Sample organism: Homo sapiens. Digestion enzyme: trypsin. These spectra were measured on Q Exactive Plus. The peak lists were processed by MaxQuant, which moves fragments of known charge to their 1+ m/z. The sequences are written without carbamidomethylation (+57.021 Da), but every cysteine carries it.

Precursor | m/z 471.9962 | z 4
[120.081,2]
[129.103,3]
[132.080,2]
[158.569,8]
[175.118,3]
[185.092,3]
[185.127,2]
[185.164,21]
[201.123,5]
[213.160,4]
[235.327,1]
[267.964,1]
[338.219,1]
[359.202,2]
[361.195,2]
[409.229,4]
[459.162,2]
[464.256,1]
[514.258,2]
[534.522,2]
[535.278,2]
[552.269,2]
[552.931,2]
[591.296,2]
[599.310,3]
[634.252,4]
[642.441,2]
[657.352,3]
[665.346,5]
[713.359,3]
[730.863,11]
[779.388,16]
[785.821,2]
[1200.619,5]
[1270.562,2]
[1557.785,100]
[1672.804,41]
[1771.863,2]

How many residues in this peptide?
Length: 15 residues.

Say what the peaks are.
175.118 is y1 +R, 361.195 is y2 +W, 665.346 is y10^2+, 730.863 is y11^2+ +M, 1557.785 is y12 +P, 779.388 is y12^2+, 1672.804 is y13 +D, 1771.863 is y14 +V, 591.296 is y14^3+, 213.160 is b2 +LV, 185.164 is a2

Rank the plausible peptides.
* LVDPMDRKPTEIEWR (prob. 0.99)

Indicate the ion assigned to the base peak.
That peak, m/z 1557.785, is y12: the last 12 residues (PMDRKPTEIEWR), charge 1+.

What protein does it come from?
Large ribosomal subunit protein uL24m (MRPL24, Q96A35), residues 122 to 136.

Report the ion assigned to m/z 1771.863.
The ion y14 gives the peak at m/z 1771.863; it corresponds to the last 14 residues (VDPMDRKPTEIEWR), charge 1+.

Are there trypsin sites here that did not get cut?
Yes: after R7 (1 in all).